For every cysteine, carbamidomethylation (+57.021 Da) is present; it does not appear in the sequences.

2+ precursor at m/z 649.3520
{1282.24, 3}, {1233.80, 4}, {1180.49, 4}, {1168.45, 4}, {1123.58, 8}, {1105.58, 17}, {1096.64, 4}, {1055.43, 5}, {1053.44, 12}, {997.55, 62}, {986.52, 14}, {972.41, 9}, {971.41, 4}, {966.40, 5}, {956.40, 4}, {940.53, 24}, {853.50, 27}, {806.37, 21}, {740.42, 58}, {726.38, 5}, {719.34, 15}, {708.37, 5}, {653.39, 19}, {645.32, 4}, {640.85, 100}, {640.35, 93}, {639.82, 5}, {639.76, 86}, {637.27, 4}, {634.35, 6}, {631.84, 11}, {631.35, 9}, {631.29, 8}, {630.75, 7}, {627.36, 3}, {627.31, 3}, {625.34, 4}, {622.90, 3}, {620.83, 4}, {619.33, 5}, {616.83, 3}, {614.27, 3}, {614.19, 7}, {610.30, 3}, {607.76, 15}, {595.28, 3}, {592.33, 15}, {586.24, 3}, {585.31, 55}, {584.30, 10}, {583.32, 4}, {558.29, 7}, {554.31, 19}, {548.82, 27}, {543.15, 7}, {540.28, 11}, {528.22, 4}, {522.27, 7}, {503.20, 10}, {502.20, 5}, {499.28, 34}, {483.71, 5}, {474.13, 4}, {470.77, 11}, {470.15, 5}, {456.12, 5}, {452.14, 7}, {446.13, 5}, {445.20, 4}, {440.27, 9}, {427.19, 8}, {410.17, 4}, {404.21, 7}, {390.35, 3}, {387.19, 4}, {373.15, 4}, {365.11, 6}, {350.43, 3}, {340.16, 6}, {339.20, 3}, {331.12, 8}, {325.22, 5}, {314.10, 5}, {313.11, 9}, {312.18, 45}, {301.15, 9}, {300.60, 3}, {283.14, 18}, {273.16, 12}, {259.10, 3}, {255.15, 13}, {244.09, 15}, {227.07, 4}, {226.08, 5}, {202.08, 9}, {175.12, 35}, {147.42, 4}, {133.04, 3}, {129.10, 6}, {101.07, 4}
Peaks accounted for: 175.12 -> y1; 202.08 -> b3; 273.16 -> a4; 283.14 -> b4-18; 301.15 -> b4; 312.18 -> y2; 340.16 -> b5-18; 427.19 -> b6-18; 440.27 -> y3; 445.20 -> b6; 470.77 -> y8^2+; 499.28 -> y9^2+; 540.28 -> b7-18; 548.82 -> y10^2+; 554.31 -> y4; 558.29 -> b7; 583.32 -> y11-18^2+; 592.33 -> y11^2+; 627.31 -> b8-18; 640.35 -> precursor-18^2+; 640.85 -> precursor-18^2+ M+1; 645.32 -> b8; 653.39 -> y5; 726.38 -> b9-18; 740.42 -> y6; 853.50 -> y7; 940.53 -> y8; 986.52 -> b11; 997.55 -> y9; 1105.58 -> b12-18; 1123.58 -> b12
Interpretation: GGSVGSLSVNKHR, secure, 99%
Mods: none; Chemical formula: C53H92N20O18; Calculated mass: 1296.6898 Da; Precursor mass error: -0.3 ppm; Matched intensity: 57%; Backbone bonds with an ion: 11 of 12; Neutral mass: 1296.689 Da; Residues the ladder does not order: none

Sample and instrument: Acquired with HCD fragmentation. Sample: chemically synthesised peptides.